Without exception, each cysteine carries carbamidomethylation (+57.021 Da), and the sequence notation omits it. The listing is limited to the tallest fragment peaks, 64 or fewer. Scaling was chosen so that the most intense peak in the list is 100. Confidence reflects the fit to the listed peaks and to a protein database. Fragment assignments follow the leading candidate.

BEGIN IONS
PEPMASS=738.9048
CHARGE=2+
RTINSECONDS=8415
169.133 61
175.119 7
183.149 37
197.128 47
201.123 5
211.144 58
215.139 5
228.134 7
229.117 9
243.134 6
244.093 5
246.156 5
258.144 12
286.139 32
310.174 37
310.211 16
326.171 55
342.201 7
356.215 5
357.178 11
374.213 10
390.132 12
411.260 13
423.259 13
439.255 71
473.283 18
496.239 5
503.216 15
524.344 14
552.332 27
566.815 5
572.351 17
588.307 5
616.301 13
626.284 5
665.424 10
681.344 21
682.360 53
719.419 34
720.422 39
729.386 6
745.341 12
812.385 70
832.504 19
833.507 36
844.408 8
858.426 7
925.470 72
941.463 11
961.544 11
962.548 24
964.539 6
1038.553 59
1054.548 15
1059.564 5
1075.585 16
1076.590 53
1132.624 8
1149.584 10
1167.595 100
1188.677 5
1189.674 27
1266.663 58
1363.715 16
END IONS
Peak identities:
1167.595 → y9
925.470 → y7
439.255 → b4
812.385 → y6
169.133 → internal PV-CO
1038.553 → y8
1266.663 → y10
211.144 → b2
326.171 → internal PVE
682.360 → y11++
197.128 → internal PV
310.174 → y2
183.149 → a2
681.344 → y5
1363.715 → y11
310.211 → b3
503.216 → internal IMEE
1054.548 → b9
411.260 → a4
423.259 → y3
390.132 → internal MEE
1149.584 → y9-H2O
665.424 → b6
229.117 → internal VE
342.201 → internal VEL
243.134 → internal EL
215.139 → internal EL-CO
201.123 → internal VE-CO
356.215 → internal ELI
Rank 1: LPVELIMEEIYK, secure, 99%
Mods: none
Theoretical neutral mass: 1475.7946 Da
Share of listed intensity explained: 65%
Backbone bonds with an ion: 9 of 11
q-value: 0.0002
Source protein: Ferredoxin oxidoreductase alpha subunit (forA2, O67229)
Location: 366-377
Observed mass: 1475.795 Da
Cleavage: one end was not made by the enzyme

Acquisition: The sample was obtained from Aquifex aeolicus. Sample conditions: strain: VF5; material: cells; medium: SME mineral medium with thiosulfate under H2/CO2; time: late exponential phase; extract: total protein extract (5% SDS), S-Trap digestion. The digest was prepared with trypsin. Spectra from Q Exactive, fragmentation method HCD.